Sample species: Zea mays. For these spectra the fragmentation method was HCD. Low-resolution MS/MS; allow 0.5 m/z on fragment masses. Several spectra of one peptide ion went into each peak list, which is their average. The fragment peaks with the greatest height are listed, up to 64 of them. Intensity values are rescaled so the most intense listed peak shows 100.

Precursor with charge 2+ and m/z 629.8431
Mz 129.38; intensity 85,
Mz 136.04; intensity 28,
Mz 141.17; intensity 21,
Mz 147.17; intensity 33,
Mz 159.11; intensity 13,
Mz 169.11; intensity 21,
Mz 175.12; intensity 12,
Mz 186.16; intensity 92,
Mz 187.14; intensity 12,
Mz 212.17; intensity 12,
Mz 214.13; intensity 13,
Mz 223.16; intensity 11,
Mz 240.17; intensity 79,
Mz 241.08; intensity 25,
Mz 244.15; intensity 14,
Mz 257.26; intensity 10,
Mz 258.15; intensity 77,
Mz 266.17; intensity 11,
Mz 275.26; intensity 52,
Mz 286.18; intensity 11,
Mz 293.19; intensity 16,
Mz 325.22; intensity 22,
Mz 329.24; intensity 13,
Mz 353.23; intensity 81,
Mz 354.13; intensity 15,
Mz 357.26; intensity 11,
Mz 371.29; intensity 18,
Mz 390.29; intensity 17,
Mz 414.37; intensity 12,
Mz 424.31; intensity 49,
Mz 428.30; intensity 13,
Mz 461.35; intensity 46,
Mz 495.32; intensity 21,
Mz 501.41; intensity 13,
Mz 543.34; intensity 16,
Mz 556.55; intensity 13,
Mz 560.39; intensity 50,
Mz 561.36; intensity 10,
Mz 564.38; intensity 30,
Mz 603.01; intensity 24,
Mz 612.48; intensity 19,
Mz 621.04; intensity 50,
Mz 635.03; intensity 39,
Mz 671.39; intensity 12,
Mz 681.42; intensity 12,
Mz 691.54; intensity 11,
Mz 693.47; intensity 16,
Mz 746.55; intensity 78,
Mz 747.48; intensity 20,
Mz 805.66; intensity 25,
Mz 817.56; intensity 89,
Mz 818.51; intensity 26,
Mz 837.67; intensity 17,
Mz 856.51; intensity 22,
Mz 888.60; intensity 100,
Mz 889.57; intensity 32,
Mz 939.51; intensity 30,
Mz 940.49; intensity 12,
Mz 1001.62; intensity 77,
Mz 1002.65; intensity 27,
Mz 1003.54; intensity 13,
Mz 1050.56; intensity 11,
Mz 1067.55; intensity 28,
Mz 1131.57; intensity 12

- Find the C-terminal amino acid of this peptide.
  K, lysine.

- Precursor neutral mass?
  Neutral mass: 1257.672 Da; formula: (m/z − 1.00728) × 2.

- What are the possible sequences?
    EQLAAWVADKK, confident

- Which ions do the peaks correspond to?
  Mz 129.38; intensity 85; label ?,
Mz 136.04; intensity 28; label ?,
Mz 141.17; intensity 21; label ?,
Mz 147.17; intensity 33; label y1,
Mz 159.11; intensity 13; label imm. W,
Mz 169.11; intensity 21; label ?,
Mz 175.12; intensity 12; label ?,
Mz 186.16; intensity 92; label ?,
Mz 187.14; intensity 12; label ?,
Mz 212.17; intensity 12; label ?,
Mz 214.13; intensity 13; label ?,
Mz 223.16; intensity 11; label ?,
Mz 240.17; intensity 79; label b2-H2O,
Mz 241.08; intensity 25; label ?,
Mz 244.15; intensity 14; label ?,
Mz 257.26; intensity 10; label y2-H2O,
Mz 258.15; intensity 77; label b2,
Mz 266.17; intensity 11; label ?,
Mz 275.26; intensity 52; label y2,
Mz 286.18; intensity 11; label ?,
Mz 293.19; intensity 16; label ?,
Mz 325.22; intensity 22; label ?,
Mz 329.24; intensity 13; label ?,
Mz 353.23; intensity 81; label b3-H2O,
Mz 354.13; intensity 15; label ?,
Mz 357.26; intensity 11; label ?,
Mz 371.29; intensity 18; label b3,
Mz 390.29; intensity 17; label y3,
Mz 414.37; intensity 12; label a4,
Mz 424.31; intensity 49; label b4-H2O,
Mz 428.30; intensity 13; label ?,
Mz 461.35; intensity 46; label y4,
Mz 495.32; intensity 21; label b5-H2O,
Mz 501.41; intensity 13; label y9++,
Mz 543.34; intensity 16; label y5-NH3,
Mz 556.55; intensity 13; label ?,
Mz 560.39; intensity 50; label y5,
Mz 561.36; intensity 10; label y5 M+1,
Mz 564.38; intensity 30; label ?,
Mz 603.01; intensity 24; label ?,
Mz 612.48; intensity 19; label ?,
Mz 621.04; intensity 50; label parent-H2O++,
Mz 635.03; intensity 39; label ?,
Mz 671.39; intensity 12; label a6,
Mz 681.42; intensity 12; label b6-H2O,
Mz 691.54; intensity 11; label ?,
Mz 693.47; intensity 16; label ?,
Mz 746.55; intensity 78; label y6,
Mz 747.48; intensity 20; label y6 M+1,
Mz 805.66; intensity 25; label ?,
Mz 817.56; intensity 89; label y7,
Mz 818.51; intensity 26; label y7 M+1,
Mz 837.67; intensity 17; label ?,
Mz 856.51; intensity 22; label ?,
Mz 888.60; intensity 100; label y8,
Mz 889.57; intensity 32; label y8 M+1,
Mz 939.51; intensity 30; label ?,
Mz 940.49; intensity 12; label ?,
Mz 1001.62; intensity 77; label y9,
Mz 1002.65; intensity 27; label y9 M+1,
Mz 1003.54; intensity 13; label ?,
Mz 1050.56; intensity 11; label ?,
Mz 1067.55; intensity 28; label ?,
Mz 1131.57; intensity 12; label ?

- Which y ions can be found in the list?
  y1, y2, y3, y4, y5, y6, y7, y8 and y9.

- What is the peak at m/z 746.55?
  m/z 746.55, ion y6, the last 6 residues (WVADKK), charge 1+.